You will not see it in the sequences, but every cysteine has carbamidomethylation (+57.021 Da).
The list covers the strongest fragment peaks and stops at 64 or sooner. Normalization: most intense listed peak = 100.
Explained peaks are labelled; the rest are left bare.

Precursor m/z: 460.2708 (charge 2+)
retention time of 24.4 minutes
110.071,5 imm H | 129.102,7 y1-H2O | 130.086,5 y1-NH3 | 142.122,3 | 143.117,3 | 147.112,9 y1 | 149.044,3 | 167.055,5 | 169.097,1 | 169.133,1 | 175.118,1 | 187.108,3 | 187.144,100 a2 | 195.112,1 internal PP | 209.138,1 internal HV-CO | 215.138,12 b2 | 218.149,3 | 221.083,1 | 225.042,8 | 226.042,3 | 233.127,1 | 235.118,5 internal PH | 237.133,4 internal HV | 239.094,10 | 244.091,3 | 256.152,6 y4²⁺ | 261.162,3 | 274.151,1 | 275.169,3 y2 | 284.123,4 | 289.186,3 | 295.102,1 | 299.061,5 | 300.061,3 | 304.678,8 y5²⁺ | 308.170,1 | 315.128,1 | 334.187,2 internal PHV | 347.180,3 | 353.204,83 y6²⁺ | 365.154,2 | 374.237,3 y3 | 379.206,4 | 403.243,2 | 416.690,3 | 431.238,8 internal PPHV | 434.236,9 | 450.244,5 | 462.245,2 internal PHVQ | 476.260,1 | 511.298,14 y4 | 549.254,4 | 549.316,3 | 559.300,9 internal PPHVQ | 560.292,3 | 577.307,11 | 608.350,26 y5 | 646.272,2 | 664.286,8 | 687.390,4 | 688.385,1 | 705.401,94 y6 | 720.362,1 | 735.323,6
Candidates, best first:
- TIPPHVQK 0.99
Theoretical neutral mass: 918.5287 Da; Share of listed intensity explained: 74%; Backbone bonds with an ion: 6 of 7; From protein: TGF-beta receptor type-2 (TGFBR2, P37173); Protein's organism: Homo sapiens; Neutral mass: 918.527 Da

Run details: The sample was taken from Homo sapiens. Dissociation method: HCD.